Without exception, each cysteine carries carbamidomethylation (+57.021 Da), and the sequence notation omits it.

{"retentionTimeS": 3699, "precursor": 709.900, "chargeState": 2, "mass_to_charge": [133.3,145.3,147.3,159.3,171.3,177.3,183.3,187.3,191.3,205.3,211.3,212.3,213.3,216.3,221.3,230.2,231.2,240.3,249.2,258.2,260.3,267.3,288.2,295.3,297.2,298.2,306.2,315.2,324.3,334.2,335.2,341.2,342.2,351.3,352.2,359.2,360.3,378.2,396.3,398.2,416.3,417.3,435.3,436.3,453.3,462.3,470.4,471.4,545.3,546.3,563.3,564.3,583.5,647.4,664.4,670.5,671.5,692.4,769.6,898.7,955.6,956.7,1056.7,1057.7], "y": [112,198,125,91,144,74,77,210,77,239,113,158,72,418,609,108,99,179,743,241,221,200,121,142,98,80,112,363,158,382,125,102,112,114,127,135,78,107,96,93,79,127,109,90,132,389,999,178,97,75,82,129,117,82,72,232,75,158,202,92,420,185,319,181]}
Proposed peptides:
1. SGAFTGEVSLPILK (99%)
Modified residues: none
Elemental formula: C65H107N15O20
Matched intensity: 34%
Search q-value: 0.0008
From protein: Triosephosphate isomerase, glycosomal (P04789)
Position in protein: 71-84
Neutral mass: 1417.785 Da
Stretches of unproven order: S1-G2, P11-I12
Annotation:
- y1 +K, 147.3
- y2 +L, 260.3
- y4 +PI, 470.4
- y5 +L, 583.5
- y6 +S, 670.5
- y7 +V, 769.6
- y8 +E, 898.7
- y9 +G, 955.6
- y10 +T, 1056.7
- b2 +SG, 145.3
- b3 +A, 216.3
- y4+i, 471.4
- y6+i, 671.5
- y9+i, 956.7
- y10+i, 1057.7

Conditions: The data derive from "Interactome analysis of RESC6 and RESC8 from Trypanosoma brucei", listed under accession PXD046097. Sampled organism(s): Trypanosoma brucei. Recorded for this sample: strain: procyclic form 29-13; material: mitochondrial extract; extract: streptavidin pulldown of biotinylated proteins; genotype: RESC8-TurboID, RESC14 RNAi. Cleavage enzyme: trypsin. Fragmentation was carried out by HCD, with Orbitrap Fusion Lumos as the instrument. The fragment scans are low resolution (about ±0.5 m/z).